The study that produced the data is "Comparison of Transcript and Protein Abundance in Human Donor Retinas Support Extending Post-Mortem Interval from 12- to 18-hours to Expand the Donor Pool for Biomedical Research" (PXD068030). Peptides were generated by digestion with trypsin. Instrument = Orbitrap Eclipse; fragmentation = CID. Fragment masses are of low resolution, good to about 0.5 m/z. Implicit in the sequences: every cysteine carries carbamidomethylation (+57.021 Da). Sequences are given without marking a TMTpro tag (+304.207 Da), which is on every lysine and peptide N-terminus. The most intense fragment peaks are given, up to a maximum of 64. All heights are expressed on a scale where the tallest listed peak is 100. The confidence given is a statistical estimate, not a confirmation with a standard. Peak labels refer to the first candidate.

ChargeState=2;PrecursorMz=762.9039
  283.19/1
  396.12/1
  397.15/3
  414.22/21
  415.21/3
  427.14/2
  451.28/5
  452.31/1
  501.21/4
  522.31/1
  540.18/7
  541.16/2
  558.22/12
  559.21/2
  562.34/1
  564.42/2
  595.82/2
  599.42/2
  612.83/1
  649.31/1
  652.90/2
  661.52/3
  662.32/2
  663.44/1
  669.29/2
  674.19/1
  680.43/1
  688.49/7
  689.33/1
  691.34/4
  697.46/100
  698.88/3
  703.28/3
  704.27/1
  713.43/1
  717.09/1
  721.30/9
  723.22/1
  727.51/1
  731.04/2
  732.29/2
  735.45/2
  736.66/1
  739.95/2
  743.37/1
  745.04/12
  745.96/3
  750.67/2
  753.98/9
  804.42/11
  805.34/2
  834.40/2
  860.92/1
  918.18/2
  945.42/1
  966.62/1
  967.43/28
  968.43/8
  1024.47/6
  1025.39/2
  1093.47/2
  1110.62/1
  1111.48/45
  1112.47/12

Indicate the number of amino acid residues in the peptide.
Residue count: 11.

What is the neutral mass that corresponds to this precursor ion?
1523.793 Da [(m/z − 1.00728) × 2].

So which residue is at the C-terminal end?
That is leucine or isoleucine (L/I).

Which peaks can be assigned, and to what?
414.22 y4
501.21 y5
558.22 y6
721.30 y7
834.40 y8
691.34 b3
804.42 b4
967.43 b5
1024.47 b6
1111.48 b7
397.15 y4-17
540.18 y6-18
703.28 y7-18
1093.47 b7-18
753.98 prec-18^2+
415.21 y4 isotope
541.16 y6-18 isotope
559.21 y6 isotope
805.34 b4 isotope
968.43 b5 isotope
1025.39 b6 isotope
1112.47 b7 isotope

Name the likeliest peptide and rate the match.
AWELYGSPNAL
Probability: 99%
Not ruled out: none